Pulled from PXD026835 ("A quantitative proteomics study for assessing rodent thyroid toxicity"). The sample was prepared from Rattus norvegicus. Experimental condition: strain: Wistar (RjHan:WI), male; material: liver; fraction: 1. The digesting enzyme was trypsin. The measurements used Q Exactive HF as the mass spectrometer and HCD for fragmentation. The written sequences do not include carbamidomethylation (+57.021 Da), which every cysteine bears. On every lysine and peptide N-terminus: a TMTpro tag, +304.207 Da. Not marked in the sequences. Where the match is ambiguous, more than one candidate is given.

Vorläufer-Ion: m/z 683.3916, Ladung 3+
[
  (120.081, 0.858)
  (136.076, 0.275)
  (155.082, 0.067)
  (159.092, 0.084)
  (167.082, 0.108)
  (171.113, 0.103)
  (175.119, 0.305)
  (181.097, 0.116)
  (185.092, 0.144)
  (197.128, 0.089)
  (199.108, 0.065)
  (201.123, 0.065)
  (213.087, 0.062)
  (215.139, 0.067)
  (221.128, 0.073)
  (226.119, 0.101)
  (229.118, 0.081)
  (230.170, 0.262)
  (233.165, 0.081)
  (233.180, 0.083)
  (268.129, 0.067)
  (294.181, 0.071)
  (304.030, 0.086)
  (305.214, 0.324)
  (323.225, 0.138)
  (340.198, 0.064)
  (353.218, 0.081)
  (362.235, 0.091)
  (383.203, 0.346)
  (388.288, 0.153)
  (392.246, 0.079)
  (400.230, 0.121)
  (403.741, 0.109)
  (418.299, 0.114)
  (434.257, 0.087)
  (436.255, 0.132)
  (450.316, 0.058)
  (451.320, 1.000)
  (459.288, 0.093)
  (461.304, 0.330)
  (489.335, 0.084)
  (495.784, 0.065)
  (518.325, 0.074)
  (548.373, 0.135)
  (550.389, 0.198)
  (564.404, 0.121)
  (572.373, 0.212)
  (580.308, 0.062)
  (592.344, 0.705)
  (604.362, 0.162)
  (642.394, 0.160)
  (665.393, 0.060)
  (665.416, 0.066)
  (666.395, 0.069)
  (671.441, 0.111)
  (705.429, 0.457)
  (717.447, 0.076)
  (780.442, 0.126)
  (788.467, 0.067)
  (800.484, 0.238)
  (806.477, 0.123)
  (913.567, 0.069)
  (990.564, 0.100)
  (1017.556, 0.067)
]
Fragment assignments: [(451.320, "y1"), (550.389, "y2"), (665.416, "y3"), (780.442, "y4"), (362.235, "b1"), (461.304, "b2"), (592.344, "b3"), (705.429, "b4"), (806.477, "b5"), (788.467, "b5-H2O"), (990.564, "b7-H2O"), (197.128, "internal LT-H2O"), (201.123, "internal LD-CO"), (215.139, "internal LT"), (229.118, "internal LD"), (120.081, "imm F"), (305.214, "intact tag")]
Ranking: {"GVMLTTTFLDDVK": "almost certain, 99%"}
PTMs: only the fixed ones
Chemical formula: C80[13C]14H156N16[15N]4O27S
Monoisotopic mass: 2047.1521 Da
Share of listed intensity explained: 46%
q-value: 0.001